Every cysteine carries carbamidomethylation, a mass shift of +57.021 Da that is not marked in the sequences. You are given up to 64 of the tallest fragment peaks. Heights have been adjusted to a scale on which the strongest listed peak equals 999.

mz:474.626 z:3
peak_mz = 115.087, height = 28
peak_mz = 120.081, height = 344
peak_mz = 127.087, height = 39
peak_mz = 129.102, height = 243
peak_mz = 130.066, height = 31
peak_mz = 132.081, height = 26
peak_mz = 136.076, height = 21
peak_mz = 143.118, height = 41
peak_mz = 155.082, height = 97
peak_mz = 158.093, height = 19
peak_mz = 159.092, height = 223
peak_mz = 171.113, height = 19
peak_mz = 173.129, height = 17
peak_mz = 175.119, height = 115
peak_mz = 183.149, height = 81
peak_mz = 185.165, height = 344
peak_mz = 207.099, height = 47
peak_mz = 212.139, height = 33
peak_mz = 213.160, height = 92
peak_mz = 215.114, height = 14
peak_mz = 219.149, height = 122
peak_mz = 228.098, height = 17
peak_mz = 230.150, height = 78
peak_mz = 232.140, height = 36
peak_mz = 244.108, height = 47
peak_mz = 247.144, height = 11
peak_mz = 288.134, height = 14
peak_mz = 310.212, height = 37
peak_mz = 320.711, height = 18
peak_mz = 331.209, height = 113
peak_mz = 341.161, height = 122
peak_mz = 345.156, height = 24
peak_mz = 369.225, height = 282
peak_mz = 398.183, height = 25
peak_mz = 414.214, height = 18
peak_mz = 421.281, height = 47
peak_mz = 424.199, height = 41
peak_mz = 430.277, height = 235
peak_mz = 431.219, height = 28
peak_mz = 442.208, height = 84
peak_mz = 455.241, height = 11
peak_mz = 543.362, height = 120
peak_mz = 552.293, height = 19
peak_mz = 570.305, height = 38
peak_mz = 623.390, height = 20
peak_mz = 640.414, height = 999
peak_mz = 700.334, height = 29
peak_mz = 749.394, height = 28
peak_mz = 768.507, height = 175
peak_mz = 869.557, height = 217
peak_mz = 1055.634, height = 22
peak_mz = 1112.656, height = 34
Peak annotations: 175.119: y1 +R, 232.140: y2 +G, 331.209: y3 +V, 430.277: y4 +V, 543.362: y5 +I, 640.414: y6 +P, 320.711: y6++, 768.507: y7 +K, 869.557: y8 +T, 1055.634: y9 +W, 1112.656: y10 +G, 213.160: b2 +LV, 310.212: b3 +P, 158.093: y1-NH3, 215.114: y2-NH3, 623.390: y6-NH3, 185.165: a2, 127.087: int PG-CO, 155.082: int PG, 212.139: int TK-H2O, 230.150: int TK, 244.108: int GW, 288.134: int WT, 341.161: int PGW, 345.156: int GWT, 442.208: int PGWT, 570.305: int PGWTK, 159.092: Imm-W
ID: LVPGWTKPIVVGR - 99%
Modifications: none | Chemical formula: C68H112N18O15 | Intensity explained: 68% | Measured neutral mass: 1420.856 Da | Order taken from the database: L1-V2

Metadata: Taxon: Schistosoma mansoni. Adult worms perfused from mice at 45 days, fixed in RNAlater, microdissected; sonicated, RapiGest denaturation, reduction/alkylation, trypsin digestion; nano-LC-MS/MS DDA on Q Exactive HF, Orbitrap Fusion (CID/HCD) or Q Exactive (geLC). Proteolytic enzyme: trypsin.